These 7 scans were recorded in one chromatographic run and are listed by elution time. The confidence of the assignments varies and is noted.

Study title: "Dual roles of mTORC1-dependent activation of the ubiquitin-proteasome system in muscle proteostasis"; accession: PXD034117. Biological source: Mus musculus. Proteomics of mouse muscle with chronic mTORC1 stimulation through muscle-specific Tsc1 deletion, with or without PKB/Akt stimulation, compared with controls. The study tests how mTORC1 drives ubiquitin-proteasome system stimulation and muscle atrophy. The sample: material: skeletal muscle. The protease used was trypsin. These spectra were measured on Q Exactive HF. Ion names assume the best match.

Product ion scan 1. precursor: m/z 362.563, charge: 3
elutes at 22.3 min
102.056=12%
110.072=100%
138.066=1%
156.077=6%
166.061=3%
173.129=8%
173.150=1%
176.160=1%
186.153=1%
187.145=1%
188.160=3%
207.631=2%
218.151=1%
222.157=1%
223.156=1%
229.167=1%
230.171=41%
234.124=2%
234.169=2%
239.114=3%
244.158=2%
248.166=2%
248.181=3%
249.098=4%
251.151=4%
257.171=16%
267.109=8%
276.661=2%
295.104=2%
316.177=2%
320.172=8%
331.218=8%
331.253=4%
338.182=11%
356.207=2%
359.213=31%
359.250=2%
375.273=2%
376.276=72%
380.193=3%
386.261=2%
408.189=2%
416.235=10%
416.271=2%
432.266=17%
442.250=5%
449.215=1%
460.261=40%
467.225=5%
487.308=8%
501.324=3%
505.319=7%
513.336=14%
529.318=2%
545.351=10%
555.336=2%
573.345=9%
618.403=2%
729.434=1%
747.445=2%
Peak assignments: none
Rank 1: no peptide assigned

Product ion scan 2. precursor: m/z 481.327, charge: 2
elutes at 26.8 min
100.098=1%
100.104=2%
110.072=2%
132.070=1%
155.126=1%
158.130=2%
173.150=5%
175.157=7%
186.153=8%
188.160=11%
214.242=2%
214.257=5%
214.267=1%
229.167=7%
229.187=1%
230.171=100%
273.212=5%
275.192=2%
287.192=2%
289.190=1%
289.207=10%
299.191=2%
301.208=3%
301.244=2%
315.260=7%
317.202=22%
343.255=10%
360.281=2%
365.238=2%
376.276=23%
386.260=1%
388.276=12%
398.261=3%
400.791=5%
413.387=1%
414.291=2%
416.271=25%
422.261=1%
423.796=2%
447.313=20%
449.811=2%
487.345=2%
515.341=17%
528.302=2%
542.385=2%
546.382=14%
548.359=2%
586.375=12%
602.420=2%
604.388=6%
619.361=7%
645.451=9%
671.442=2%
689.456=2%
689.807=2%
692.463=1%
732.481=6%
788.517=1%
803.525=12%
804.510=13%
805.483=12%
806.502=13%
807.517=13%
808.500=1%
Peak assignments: none
Rank 1: no peptide assigned

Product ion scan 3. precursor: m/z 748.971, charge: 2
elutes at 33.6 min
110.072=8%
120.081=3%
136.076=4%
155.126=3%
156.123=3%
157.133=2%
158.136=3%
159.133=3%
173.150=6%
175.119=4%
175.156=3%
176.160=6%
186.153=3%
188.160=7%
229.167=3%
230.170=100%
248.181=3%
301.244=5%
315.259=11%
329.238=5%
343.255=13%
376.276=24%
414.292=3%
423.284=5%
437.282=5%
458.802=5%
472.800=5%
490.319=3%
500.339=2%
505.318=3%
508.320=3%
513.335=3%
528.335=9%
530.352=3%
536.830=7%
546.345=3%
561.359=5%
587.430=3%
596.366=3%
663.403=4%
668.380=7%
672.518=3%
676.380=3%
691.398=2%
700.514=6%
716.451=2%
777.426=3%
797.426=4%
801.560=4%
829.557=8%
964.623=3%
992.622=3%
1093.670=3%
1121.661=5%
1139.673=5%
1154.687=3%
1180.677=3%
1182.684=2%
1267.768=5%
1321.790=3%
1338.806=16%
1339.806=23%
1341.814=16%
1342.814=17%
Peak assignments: none
Rank 1: unknown

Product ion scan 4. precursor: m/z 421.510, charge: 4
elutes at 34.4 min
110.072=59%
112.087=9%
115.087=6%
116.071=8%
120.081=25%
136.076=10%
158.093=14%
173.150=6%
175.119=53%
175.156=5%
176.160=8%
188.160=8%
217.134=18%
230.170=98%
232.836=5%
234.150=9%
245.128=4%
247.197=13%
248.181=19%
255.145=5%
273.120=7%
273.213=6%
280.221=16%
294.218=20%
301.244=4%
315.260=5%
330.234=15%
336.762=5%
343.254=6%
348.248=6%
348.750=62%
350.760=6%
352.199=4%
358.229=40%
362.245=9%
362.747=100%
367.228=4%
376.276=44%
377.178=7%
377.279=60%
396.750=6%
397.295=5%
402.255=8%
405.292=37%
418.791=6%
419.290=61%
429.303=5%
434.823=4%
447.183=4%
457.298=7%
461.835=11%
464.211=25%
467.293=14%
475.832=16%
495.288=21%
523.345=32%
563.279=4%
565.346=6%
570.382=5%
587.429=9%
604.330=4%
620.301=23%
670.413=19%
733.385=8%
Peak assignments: none
Rank 1: none found

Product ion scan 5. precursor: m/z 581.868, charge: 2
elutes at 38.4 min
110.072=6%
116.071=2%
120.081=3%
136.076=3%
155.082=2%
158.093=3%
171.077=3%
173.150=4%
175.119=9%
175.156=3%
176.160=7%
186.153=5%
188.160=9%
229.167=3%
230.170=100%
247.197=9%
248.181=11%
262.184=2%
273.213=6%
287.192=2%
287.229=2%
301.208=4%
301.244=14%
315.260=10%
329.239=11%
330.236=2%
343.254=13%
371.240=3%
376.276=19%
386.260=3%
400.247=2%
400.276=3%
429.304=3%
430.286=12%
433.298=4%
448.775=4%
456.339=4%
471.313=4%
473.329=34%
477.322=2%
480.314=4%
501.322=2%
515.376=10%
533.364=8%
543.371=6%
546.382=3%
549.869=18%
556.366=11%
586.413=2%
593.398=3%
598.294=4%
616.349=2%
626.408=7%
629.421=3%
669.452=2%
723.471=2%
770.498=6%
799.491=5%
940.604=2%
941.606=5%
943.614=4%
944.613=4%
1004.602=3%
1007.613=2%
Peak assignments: none
Rank 1: no confident match

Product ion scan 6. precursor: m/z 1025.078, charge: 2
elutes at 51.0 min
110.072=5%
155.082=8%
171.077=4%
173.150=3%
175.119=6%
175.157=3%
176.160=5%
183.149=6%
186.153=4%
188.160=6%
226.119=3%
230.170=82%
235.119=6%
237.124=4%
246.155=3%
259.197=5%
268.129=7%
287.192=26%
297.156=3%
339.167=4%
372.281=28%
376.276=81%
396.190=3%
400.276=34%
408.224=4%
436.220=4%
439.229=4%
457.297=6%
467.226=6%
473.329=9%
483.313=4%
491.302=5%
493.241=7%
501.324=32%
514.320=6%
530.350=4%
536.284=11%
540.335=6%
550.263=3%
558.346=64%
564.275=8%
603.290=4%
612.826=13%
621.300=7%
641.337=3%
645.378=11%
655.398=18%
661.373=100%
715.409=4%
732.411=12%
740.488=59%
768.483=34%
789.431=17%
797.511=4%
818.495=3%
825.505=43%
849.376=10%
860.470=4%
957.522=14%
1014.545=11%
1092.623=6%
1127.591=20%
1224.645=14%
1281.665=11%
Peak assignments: none
Rank 1: none found

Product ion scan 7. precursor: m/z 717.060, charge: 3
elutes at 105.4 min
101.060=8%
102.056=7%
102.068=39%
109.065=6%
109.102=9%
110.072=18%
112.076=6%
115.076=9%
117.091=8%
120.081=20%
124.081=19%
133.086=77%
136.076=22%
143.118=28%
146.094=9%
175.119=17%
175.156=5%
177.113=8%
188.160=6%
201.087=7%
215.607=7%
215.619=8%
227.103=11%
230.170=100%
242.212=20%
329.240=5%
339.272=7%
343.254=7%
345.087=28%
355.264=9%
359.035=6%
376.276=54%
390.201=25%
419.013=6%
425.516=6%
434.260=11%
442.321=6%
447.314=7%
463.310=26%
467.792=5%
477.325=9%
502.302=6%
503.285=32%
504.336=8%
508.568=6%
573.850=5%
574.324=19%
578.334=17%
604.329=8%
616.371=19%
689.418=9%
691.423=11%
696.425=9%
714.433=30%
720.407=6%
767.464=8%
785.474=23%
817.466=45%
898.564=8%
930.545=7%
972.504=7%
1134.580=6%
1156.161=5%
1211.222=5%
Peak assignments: none
Rank 1: none found